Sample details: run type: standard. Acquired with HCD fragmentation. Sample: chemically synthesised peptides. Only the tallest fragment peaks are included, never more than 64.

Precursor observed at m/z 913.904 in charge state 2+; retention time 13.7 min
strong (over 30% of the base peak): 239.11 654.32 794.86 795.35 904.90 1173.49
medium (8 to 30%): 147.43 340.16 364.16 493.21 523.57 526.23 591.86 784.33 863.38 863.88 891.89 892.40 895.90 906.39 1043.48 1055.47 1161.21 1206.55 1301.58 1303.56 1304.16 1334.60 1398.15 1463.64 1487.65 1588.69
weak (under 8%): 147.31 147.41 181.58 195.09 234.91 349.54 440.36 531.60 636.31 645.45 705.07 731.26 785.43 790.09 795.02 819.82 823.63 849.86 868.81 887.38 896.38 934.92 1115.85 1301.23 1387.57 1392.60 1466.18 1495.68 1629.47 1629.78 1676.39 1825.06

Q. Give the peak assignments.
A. 364.16 [y(3)+] | 493.21 [y(4)+] | 784.33 [y(6)+] | 1173.49 [y(9)+] | 1301.58 [y(10)+] | 1487.65 [y(12)+] | 1588.69 [y(13)+] | 794.86 [y(13)++] | 863.38 [y(14)++] | 239.11 [b(2)+] | 340.16 [b(3)+] | 526.23 [b(5)+] | 654.32 [b(6)+] | 1043.48 [b(9)+] | 1206.55 [b(10)+] | 1334.60 [b(11)+] | 1463.64 [b(12)+] | 636.31 [b(6)-H2O+] | 904.90 [parent-H2O++] | 795.35 [y(13)++ isotope] | 863.88 [y(14)++ isotope]

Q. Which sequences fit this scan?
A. THTGEKPYEYQEC[Carbamidomethyl]GK (confident)

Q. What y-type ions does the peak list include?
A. y3, y4, y6, y9, y10, y12, y13 and y14.

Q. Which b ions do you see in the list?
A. b2, b3, b5, b6, b9, b10, b11 and b12.

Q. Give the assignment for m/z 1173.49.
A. The ion y(9)+ accounts for m/z 1173.49: the last 9 residues (PYEYQECGK), charge 1+.